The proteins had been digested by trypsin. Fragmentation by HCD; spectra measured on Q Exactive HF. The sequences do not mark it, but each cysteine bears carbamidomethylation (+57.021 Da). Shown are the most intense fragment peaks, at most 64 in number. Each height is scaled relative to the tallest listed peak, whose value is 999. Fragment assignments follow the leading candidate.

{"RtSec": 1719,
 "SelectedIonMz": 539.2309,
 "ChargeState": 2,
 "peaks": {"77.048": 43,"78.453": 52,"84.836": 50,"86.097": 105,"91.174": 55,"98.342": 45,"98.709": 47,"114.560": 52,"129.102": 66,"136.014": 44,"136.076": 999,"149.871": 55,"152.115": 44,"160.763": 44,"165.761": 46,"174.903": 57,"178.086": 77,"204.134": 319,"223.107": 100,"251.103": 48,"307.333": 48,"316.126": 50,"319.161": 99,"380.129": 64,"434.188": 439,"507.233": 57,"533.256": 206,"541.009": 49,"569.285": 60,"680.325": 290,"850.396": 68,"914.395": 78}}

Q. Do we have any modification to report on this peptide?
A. Yes, the peptide is modified: oxidation on M3 and deamidation on N6.

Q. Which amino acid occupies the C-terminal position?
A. It is lysine (K).

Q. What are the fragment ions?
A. y2 204.134, y3 319.161, y4 434.188, y5 533.256, y6 680.325, y8 914.395, b2 251.103, y1-H2O 129.102, y8-CH4SO 850.396, b3-H2O 380.129, a2 223.107, precursor-CH4SO^2 507.233, immonium Y 136.076

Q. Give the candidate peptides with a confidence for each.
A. YSM[Oxidation]FVN[Deamidated]DGK (99%)

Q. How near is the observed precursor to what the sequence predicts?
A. The mass error is -1.1 ppm, as the calculated m/z is 539.2315.